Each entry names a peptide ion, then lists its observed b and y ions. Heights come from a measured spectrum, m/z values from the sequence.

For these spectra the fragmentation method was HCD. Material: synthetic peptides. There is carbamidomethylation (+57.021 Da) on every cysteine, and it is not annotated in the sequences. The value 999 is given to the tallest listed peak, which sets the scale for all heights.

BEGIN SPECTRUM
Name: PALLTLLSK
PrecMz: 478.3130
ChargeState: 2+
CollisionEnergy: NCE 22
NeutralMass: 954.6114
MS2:
mass=147.113, height=68 (y1)
mass=169.097, height=822 (b2)
mass=234.145, height=159 (y2)
mass=282.181, height=412 (b3)
mass=347.229, height=62 (y3)
mass=394.268, height=20 (y7++)
mass=395.265, height=176 (b4)
mass=460.313, height=76 (y4)
mass=496.313, height=55 (b5)
mass=561.361, height=348 (y5)
mass=609.397, height=62 (b6)
mass=674.445, height=439 (y6)
mass=722.481, height=45 (b7)
mass=787.529, height=999 (y7)
mass=809.513, height=23 (b8)
mass=858.566, height=433 (y8)
END SPECTRUM

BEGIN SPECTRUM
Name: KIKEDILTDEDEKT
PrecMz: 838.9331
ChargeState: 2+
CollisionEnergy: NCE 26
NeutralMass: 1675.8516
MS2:
mass=242.186, height=112 (b2)
mass=248.160, height=227 (y2)
mass=370.281, height=93 (b3)
mass=377.203, height=248 (y3)
mass=492.230, height=70 (y4)
mass=499.324, height=68 (b4)
mass=528.800, height=39 (b9++)
mass=614.351, height=174 (b5)
mass=621.273, height=135 (y5)
mass=650.835, height=120 (b11++)
mass=715.357, height=113 (b12++)
mass=718.344, height=468 (y12++)
mass=727.435, height=241 (b6)
mass=736.300, height=95 (y6)
mass=774.886, height=173 (y13++)
mass=779.404, height=999 (b13++)
mass=837.347, height=220 (y7)
mass=840.519, height=243 (b7)
mass=941.567, height=113 (b8)
mass=950.431, height=168 (y8)
mass=1056.594, height=164 (b9)
mass=1063.515, height=125 (y9)
mass=1178.542, height=106 (y10)
mass=1185.636, height=80 (b10)
mass=1300.663, height=182 (b11)
mass=1307.585, height=111 (y11)
mass=1429.706, height=159 (b12)
mass=1435.680, height=54 (y12)
END SPECTRUM

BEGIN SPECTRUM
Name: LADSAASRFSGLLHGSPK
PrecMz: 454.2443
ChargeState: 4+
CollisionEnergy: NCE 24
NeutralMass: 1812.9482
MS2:
mass=147.113, height=8 (y1)
mass=185.128, height=165 (b2)
mass=244.166, height=16 (y2)
mass=263.143, height=43 (y5++)
mass=300.155, height=21 (b3)
mass=319.685, height=24 (y6++)
mass=331.198, height=4 (y3)
mass=376.227, height=2 (y7++)
mass=386.701, height=1 (b8++)
mass=387.187, height=5 (b4)
mass=388.219, height=34 (y4)
mass=404.737, height=7 (y8++)
mass=429.239, height=2 (y12+++)
mass=448.253, height=5 (y9++)
mass=452.918, height=28 (y13+++)
mass=476.597, height=57 (y14+++)
mass=505.607, height=196 (y15+++)
mass=521.788, height=2 (y10++)
mass=524.271, height=15 (b16+++)
mass=525.278, height=65 (y5)
mass=543.950, height=999 (y16+++)
mass=567.629, height=515 (y17+++)
mass=588.804, height=2 (b12++)
mass=599.838, height=7 (y11++)
mass=638.362, height=27 (y6)
mass=643.354, height=68 (y12++)
mass=678.873, height=153 (y13++)
mass=714.391, height=152 (y14++)
mass=757.907, height=122 (y15++)
mass=808.468, height=9 (y8)
mass=815.421, height=37 (y16++)
mass=895.500, height=2 (y9)
mass=1063.517, height=10 (b11)
mass=1176.601, height=7 (b12)
END SPECTRUM

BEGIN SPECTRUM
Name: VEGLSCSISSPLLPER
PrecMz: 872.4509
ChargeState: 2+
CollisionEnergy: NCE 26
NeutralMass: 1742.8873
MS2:
mass=175.119, height=128 (y1)
mass=229.118, height=115 (b2)
mass=286.140, height=257 (b3)
mass=401.214, height=999 (y3)
mass=514.298, height=81 (y4)
mass=724.435, height=430 (y6)
mass=729.885, height=61 (y13++)
mass=733.319, height=82 (b7)
mass=758.395, height=73 (y14++)
mass=811.467, height=267 (y7)
mass=822.917, height=58 (y15++)
mass=846.403, height=86 (b8)
mass=898.499, height=648 (y8)
mass=933.435, height=65 (b9)
mass=1011.583, height=205 (y9)
mass=1098.615, height=258 (y10)
mass=1258.646, height=172 (y11)
mass=1343.688, height=90 (b13)
mass=1345.678, height=368 (y12)
END SPECTRUM

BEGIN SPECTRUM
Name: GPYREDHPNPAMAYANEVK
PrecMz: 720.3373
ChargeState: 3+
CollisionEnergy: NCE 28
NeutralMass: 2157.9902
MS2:
mass=147.113, height=96 (y1)
mass=246.181, height=131 (y2)
mass=375.224, height=18 (y3)
mass=428.191, height=121 (b7++)
mass=463.226, height=7 (y8++)
mass=474.246, height=7 (b4)
mass=476.717, height=49 (b8++)
mass=489.267, height=35 (y4)
mass=533.739, height=999 (b9++)
mass=547.271, height=216 (y10++)
mass=560.304, height=54 (y5)
mass=582.265, height=83 (b10++)
mass=603.289, height=28 (b5)
mass=604.292, height=49 (y11++)
mass=617.784, height=245 (b11++)
mass=652.819, height=392 (y12++)
mass=683.304, height=181 (b12++)
mass=718.315, height=150 (b6)
mass=718.822, height=165 (b13++)
mass=723.367, height=107 (y6)
mass=778.862, height=23 (y14++)
mass=794.404, height=171 (y7)
mass=800.354, height=85 (b14++)
mass=835.873, height=128 (b15++)
mass=855.374, height=838 (b7)
mass=892.894, height=114 (b16++)
mass=925.445, height=200 (y8)
mass=957.415, height=268 (b17++)
mass=996.482, height=84 (y9)
mass=1006.950, height=91 (b18++)
mass=1066.470, height=105 (b9)
mass=1093.535, height=655 (y10)
mass=1207.578, height=43 (y11)
mass=1304.630, height=24 (y12)
END SPECTRUM

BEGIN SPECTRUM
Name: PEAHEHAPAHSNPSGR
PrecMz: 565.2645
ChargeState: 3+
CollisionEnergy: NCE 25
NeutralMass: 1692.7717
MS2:
mass=227.103, height=48 (b2)
mass=298.140, height=33 (b3)
mass=377.683, height=37 (y7++)
mass=386.672, height=27 (b7++)
mass=416.225, height=55 (y4)
mass=435.199, height=37 (b4)
mass=461.728, height=162 (y9++)
mass=497.247, height=101 (y10++)
mass=530.268, height=43 (y5)
mass=539.247, height=125 (b10++)
mass=564.241, height=34 (b5)
mass=565.776, height=999 (y11++)
mass=617.300, height=100 (y6)
mass=630.297, height=46 (y12++)
mass=639.784, height=48 (b12++)
mass=698.827, height=68 (y13++)
mass=701.300, height=39 (b6)
mass=734.345, height=103 (y14++)
mass=754.359, height=45 (y7)
mass=772.337, height=73 (b7)
mass=798.867, height=33 (y15++)
mass=922.449, height=60 (y9)
END SPECTRUM

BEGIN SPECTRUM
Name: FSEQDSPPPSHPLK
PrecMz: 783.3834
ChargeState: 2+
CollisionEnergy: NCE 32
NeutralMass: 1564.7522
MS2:
mass=147.113, height=102 (y1)
mass=235.108, height=118 (b2)
mass=260.197, height=35 (y2)
mass=357.250, height=341 (y3)
mass=364.150, height=68 (b3)
mass=436.753, height=114 (y8++)
mass=492.209, height=57 (b4)
mass=494.309, height=66 (y4)
mass=581.341, height=20 (y5)
mass=601.812, height=29 (y11++)
mass=607.236, height=73 (b5)
mass=678.393, height=200 (y6)
mass=694.268, height=40 (b6)
mass=709.849, height=31 (y13++)
mass=775.446, height=506 (y7)
mass=791.321, height=28 (b7)
mass=872.499, height=999 (y8)
mass=959.531, height=314 (y9)
mass=1074.558, height=226 (y10)
mass=1202.616, height=43 (y11)
mass=1209.517, height=38 (b11)
mass=1331.659, height=21 (y12)
END SPECTRUM

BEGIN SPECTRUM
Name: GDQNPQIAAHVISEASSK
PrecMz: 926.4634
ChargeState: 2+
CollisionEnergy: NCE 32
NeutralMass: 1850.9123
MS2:
mass=147.113, height=81 (y1)
mass=173.056, height=114 (b2)
mass=234.145, height=198 (y2)
mass=301.114, height=153 (b3)
mass=321.177, height=179 (y3)
mass=415.157, height=155 (b4)
mass=608.289, height=290 (y6)
mass=719.388, height=999 (y14++)
mass=721.373, height=197 (y7)
mass=776.410, height=139 (y15++)
mass=820.441, height=126 (y8)
mass=957.500, height=284 (y9)
mass=1028.537, height=322 (y10)
mass=1099.574, height=744 (y11)
mass=1212.658, height=288 (y12)
mass=1437.770, height=606 (y14)
END SPECTRUM

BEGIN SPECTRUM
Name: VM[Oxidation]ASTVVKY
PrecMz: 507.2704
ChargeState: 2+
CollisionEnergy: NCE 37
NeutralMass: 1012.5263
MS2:
mass=182.081, height=207 (y1)
mass=247.111, height=515 (b2)
mass=310.176, height=999 (y2)
mass=318.148, height=252 (b3)
mass=405.180, height=40 (b4)
mass=409.245, height=272 (y3)
mass=506.228, height=133 (b5)
mass=508.313, height=68 (y4)
mass=605.296, height=61 (b6)
mass=609.361, height=83 (y5)
mass=696.393, height=124 (y6)
mass=767.430, height=227 (y7)
mass=914.465, height=129 (y8)
END SPECTRUM

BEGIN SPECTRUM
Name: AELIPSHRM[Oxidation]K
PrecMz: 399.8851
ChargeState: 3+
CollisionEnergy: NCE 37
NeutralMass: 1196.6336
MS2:
mass=147.113, height=69 (y1)
mass=201.087, height=734 (b2)
mass=225.628, height=23 (y3++)
mass=294.158, height=170 (y4++)
mass=314.171, height=64 (b3)
mass=337.674, height=280 (y5++)
mass=386.200, height=999 (y6++)
mass=442.742, height=39 (y7++)
mass=450.249, height=135 (y3)
mass=524.308, height=78 (b5)
mass=587.308, height=247 (y4)
mass=611.340, height=260 (b6)
mass=674.340, height=457 (y5)
mass=771.393, height=676 (y6)
mass=884.477, height=20 (y7)
END SPECTRUM

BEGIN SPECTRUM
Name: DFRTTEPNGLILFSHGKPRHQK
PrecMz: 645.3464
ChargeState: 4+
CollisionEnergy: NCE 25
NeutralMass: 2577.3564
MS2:
mass=147.113, height=21 (y1)
mass=375.674, height=48 (b6++)
mass=424.201, height=44 (b7++)
mass=425.754, height=20 (y7++)
mass=445.586, height=60 (y11+++)
mass=481.222, height=40 (b8++)
mass=483.281, height=135 (y12+++)
mass=494.283, height=59 (y8++)
mass=509.733, height=241 (b9++)
mass=520.976, height=51 (y13+++)
mass=537.799, height=104 (y9++)
mass=539.983, height=52 (y14+++)
mass=566.275, height=151 (b10++)
mass=610.348, height=536 (y16+++)
mass=611.334, height=471 (y10++)
mass=621.299, height=64 (b5)
mass=622.817, height=82 (b11++)
mass=665.384, height=43 (y5)
mass=667.876, height=916 (y11++)
mass=679.359, height=16 (b12++)
mass=724.418, height=999 (y12++)
mass=750.342, height=522 (b6)
mass=772.761, height=18 (y20+++)
mass=780.960, height=116 (y13++)
mass=809.470, height=354 (y14++)
mass=866.492, height=126 (y15++)
mass=915.018, height=132 (y16++)
mass=961.437, height=32 (b8)
mass=987.560, height=15 (y8)
mass=1018.459, height=179 (b9)
mass=1131.543, height=95 (b10)
mass=1244.627, height=19 (b11)
END SPECTRUM